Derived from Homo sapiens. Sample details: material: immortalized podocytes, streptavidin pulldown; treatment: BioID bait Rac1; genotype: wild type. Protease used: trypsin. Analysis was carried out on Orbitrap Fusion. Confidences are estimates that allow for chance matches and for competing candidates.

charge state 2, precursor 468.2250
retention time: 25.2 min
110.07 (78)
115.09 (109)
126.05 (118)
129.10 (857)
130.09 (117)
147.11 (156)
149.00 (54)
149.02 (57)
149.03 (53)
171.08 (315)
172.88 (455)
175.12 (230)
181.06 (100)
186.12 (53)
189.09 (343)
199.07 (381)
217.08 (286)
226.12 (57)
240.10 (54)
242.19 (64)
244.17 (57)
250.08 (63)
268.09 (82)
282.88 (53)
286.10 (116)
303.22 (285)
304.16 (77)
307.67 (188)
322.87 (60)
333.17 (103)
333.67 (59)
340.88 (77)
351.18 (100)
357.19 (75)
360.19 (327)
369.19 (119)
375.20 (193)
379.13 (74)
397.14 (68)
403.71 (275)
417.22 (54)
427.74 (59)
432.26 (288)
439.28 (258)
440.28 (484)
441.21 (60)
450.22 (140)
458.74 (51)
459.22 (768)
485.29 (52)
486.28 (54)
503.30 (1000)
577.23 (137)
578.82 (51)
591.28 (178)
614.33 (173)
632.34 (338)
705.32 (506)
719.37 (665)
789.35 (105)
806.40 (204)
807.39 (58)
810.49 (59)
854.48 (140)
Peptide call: ESSEAERK - 99%
Mods: none
Calculated monoisotopic mass: 934.4356 Da
Precursor error: -0.2 ppm
Share of listed intensity explained: 58%
Backbone bonds with an ion: 7 of 7
Protein match: Ankycorbin (RAI14, Q9P0K7)
Precursor neutral mass: 934.435 Da
Residues the ladder does not order: none
Annotated peaks:
129.10	y1-H2O
130.09	y1-NH3
147.11	y1
189.09	a2
199.07	b2-H2O
217.08	b2
286.10	b3-H2O
303.22	y2
307.67	y5-H2O(2+)
351.18	y6-H2O(2+)
357.19	int AER
360.19	y6(2+)
403.71	y7(2+)
432.26	y3
459.22	parent-H2O(2+)
485.29	y4-H2O
503.30	y4
614.33	y5-H2O
632.34	y5
719.37	y6
789.35	b7
806.40	y7